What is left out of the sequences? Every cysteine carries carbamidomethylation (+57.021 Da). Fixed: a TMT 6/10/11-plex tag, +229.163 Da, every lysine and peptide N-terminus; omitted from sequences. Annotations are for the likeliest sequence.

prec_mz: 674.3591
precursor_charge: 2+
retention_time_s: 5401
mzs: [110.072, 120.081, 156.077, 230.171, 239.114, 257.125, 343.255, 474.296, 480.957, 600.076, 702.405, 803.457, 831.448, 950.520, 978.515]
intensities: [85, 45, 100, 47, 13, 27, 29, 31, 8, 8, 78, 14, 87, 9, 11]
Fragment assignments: 110.072 (imm(H)), 120.081 (imm(F)), 156.077 (y1), 230.171 (whole tag), 239.114 (y2-H2O), 257.125 (y2), 343.255 (b1), 474.296 (b2), 702.405 (b4), 803.457 (a5), 831.448 (b5), 950.520 (a6), 978.515 (b6)
Plausible peptides:
1) IMLDEFITH (confident, 99%)
Chemical formula: C59[13C]4H99N12[15N]O17S
Precursor mass error: -5.2 ppm
Bonds covered: 7 of 8
Source protein: Alcohol dehydrogenase 8a (adh8a, Q6P0S5)
Location: 341-349
Specificity: one end was not made by the enzyme
Order not shown by the fragments: L3-D4

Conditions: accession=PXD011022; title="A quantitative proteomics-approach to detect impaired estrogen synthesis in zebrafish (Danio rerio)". Taxonomy: Danio rerio. Sample details: material: liver; time: 21 days exposure. Protease used: trypsin. The measurements were made on Q Exactive.